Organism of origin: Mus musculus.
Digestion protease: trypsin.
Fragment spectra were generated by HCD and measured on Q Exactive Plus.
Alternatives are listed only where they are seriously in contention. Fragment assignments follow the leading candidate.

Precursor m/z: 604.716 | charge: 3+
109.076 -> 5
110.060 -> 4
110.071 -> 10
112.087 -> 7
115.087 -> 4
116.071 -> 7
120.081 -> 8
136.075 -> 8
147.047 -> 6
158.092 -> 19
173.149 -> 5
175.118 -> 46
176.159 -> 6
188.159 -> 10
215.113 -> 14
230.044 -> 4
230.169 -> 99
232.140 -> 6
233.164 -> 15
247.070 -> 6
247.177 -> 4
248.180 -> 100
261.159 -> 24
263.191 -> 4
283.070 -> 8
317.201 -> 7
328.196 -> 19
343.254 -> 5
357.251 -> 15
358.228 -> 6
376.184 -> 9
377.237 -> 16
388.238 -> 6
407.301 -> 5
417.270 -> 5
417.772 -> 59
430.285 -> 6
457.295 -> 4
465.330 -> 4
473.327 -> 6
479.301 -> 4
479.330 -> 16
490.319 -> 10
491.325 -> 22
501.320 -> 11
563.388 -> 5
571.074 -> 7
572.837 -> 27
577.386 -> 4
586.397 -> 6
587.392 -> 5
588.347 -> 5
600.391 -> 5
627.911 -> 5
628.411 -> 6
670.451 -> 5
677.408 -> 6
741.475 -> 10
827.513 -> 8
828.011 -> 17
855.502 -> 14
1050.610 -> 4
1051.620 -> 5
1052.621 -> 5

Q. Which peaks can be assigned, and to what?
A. 175.12 -> y1 +R; 232.14 -> y2 +G; 855.50 -> y8; 317.20 -> b1 +[TMT6plex]-S; 388.24 -> b2 +A; 501.32 -> b3 +L; 600.39 -> b4 +V; 479.33 -> b5²⁺ +K[TMT6plex]; 577.39 -> b7²⁺ +PV; 627.91 -> b8²⁺ +T; 741.48 -> b10²⁺ +IN; 158.09 -> y1-NH3; 215.11 -> y2-NH3; 473.33 -> a3; 112.09 -> imm. R-NH3; 230.17 -> tag ion; 628.41 -> b8²⁺+i

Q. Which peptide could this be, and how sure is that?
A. [TMT6plex]-SALVK[TMT6plex]PVTINVGR (confident)

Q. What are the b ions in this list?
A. b1, b2, b3, b4, b5, b7, b8 and b10.

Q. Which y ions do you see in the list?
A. y1, y2 and y8.

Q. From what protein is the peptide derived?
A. Probable ATP-dependent RNA helicase DDX41 (Ddx41, Q91VN6), residues 388 to 400.

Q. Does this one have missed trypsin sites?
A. It has none.